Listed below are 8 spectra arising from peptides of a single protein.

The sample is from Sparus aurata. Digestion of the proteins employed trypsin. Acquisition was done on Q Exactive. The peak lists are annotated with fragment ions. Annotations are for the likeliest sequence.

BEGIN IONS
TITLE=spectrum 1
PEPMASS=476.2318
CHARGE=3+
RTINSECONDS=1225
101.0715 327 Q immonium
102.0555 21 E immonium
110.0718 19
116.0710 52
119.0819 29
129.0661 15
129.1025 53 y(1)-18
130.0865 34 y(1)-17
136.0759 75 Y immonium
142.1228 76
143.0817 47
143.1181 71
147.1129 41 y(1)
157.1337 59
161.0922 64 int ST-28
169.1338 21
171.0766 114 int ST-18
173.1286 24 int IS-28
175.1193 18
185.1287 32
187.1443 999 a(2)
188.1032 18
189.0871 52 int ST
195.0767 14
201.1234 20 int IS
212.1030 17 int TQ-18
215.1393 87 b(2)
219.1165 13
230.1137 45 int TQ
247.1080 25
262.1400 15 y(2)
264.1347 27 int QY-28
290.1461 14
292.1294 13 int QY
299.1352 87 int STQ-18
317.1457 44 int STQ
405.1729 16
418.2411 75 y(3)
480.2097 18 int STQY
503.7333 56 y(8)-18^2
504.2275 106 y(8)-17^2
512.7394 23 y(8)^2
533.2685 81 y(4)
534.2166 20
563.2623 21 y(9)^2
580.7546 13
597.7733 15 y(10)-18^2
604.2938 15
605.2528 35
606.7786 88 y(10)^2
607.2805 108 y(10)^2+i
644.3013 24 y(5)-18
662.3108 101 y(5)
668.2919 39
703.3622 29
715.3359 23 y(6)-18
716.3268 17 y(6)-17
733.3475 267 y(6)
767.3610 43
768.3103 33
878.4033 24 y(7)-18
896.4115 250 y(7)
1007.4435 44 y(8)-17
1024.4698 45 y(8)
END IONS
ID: TISTQYAEDRDK (near certain)

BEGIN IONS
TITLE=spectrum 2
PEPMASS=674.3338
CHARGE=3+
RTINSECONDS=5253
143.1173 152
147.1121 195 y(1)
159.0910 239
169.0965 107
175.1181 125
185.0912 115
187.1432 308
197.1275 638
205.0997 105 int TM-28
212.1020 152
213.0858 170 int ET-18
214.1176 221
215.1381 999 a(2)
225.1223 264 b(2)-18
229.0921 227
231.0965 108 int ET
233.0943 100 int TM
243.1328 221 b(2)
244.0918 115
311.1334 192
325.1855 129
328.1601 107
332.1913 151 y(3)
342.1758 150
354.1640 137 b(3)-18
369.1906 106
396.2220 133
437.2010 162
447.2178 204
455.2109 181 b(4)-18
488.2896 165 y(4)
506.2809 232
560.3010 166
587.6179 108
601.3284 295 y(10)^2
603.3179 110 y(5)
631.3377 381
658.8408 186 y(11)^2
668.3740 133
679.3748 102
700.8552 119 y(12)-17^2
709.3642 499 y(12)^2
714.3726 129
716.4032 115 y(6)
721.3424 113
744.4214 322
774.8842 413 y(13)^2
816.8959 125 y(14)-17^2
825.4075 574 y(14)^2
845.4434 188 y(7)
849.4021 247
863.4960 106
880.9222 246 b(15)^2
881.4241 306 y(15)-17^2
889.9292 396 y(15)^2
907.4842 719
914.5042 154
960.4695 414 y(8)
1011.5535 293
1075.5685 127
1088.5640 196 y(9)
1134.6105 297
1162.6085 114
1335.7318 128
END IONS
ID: ELETMTDLKDELDRANK (near certain)

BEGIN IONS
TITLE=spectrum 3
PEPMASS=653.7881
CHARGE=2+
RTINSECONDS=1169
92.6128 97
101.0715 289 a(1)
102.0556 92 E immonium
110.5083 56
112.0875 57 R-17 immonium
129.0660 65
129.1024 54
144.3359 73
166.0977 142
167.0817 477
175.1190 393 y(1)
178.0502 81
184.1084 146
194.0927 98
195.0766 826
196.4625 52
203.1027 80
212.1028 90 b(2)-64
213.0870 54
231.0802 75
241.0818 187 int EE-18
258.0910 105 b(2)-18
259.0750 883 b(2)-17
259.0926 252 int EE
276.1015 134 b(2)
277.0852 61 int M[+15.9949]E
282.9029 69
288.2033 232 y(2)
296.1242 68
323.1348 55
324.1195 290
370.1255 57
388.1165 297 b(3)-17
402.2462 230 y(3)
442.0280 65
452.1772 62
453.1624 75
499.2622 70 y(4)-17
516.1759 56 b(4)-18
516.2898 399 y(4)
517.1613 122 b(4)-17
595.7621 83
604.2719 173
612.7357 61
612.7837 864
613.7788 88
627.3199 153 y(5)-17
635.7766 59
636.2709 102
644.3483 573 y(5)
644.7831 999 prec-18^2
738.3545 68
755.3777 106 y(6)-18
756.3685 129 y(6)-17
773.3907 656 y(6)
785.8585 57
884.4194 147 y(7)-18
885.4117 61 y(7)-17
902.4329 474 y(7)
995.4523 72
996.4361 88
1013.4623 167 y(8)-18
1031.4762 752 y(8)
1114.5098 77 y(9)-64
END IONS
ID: QM[+15.9949]EEEQNNLR (near certain)

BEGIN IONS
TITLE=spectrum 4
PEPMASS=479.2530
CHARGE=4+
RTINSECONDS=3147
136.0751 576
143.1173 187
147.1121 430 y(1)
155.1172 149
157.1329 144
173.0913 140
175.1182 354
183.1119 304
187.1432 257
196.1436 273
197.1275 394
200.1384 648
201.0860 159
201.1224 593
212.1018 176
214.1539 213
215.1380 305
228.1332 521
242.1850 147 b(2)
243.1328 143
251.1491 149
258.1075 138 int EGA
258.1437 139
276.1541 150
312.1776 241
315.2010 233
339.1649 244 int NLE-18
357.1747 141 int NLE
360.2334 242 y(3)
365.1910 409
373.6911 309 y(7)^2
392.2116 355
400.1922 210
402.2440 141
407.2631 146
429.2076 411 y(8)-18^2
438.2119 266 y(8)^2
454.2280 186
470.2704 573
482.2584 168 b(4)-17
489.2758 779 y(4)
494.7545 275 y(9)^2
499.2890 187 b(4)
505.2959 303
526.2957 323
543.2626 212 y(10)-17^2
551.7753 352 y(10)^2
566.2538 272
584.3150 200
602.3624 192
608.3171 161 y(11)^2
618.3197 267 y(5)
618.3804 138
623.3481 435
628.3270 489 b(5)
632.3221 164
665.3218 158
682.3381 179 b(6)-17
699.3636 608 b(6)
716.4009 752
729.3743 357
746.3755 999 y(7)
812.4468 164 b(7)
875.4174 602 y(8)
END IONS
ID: KLEQEALNLEGAEEGRK (near certain)

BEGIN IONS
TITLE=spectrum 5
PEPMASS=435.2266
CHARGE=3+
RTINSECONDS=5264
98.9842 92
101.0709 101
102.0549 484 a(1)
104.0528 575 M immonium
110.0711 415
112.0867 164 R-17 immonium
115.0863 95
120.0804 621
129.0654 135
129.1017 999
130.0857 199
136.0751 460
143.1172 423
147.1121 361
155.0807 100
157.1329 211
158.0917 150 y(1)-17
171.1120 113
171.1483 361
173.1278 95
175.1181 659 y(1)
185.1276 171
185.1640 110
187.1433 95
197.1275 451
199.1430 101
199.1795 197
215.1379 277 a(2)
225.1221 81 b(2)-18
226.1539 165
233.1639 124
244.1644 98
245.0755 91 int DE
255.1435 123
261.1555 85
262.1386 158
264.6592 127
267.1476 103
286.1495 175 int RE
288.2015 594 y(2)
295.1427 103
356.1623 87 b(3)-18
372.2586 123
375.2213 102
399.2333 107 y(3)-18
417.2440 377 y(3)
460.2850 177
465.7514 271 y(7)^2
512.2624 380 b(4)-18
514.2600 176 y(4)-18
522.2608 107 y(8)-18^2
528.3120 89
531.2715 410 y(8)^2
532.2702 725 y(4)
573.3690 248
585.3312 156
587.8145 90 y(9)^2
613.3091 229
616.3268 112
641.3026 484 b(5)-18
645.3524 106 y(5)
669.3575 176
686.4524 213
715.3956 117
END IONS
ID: ELMRELDELR (near certain)

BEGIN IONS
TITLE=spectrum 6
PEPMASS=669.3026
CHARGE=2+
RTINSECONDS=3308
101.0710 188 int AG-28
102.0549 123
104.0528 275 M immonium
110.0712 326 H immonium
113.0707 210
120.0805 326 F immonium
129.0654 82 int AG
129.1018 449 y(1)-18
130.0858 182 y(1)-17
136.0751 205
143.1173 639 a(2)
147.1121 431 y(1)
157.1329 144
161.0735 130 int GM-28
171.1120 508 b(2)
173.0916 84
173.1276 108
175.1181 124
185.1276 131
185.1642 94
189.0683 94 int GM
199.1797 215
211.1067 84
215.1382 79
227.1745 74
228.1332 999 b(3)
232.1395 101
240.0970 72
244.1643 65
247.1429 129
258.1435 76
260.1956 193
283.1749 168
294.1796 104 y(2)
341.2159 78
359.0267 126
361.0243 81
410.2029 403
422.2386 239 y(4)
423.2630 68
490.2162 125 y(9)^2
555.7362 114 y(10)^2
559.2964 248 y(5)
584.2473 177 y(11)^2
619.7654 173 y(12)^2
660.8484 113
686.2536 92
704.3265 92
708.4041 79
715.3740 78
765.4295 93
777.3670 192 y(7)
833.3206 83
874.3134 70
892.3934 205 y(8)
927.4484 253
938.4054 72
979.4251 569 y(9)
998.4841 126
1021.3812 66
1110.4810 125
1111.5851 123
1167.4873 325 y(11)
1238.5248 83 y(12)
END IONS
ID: VAGMSDSMHGAFK (near certain)

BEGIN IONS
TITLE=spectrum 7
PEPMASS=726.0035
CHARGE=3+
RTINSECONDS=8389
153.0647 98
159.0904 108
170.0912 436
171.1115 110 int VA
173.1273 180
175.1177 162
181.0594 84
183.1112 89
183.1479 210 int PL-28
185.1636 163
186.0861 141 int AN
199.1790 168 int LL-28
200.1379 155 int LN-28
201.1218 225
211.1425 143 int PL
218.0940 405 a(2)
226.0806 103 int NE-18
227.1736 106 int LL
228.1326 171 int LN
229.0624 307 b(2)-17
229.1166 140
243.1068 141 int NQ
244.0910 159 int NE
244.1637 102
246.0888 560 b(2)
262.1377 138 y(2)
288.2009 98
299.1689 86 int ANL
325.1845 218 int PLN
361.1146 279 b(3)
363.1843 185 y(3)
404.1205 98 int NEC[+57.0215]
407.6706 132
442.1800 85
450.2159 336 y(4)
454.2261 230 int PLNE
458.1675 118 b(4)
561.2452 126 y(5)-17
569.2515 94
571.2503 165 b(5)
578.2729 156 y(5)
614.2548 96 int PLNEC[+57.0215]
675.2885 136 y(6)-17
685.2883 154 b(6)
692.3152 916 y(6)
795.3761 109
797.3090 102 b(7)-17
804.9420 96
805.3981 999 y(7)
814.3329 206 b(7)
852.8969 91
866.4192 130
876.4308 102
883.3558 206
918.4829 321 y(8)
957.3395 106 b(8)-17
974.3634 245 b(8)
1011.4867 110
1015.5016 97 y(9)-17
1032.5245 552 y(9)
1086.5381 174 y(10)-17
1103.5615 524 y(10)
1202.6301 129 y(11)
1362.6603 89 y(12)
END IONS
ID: NMDPLNEC[+57.0215]VANLLNQSTDK (near certain)

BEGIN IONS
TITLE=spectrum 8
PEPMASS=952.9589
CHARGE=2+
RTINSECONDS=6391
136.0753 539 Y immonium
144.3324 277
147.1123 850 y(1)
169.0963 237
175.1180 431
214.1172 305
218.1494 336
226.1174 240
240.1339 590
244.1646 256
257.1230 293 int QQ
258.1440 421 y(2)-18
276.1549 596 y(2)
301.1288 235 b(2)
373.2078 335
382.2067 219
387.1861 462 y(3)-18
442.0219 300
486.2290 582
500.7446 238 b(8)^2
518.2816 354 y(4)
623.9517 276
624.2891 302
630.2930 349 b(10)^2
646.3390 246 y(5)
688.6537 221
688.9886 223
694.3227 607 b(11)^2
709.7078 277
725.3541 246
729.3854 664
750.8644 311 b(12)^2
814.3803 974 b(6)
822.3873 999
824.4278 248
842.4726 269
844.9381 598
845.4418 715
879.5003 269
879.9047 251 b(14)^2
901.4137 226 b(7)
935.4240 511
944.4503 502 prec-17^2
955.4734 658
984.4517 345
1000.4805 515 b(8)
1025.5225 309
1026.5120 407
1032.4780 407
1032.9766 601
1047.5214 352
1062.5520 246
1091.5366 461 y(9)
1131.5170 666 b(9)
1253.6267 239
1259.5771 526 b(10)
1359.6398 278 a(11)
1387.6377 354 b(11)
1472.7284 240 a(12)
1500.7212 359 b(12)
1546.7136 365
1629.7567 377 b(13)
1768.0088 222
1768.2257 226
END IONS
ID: YHRELDSVMQQLEEK (near certain)

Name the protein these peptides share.
Myosin-9 (MYH9, A0A671YDP7).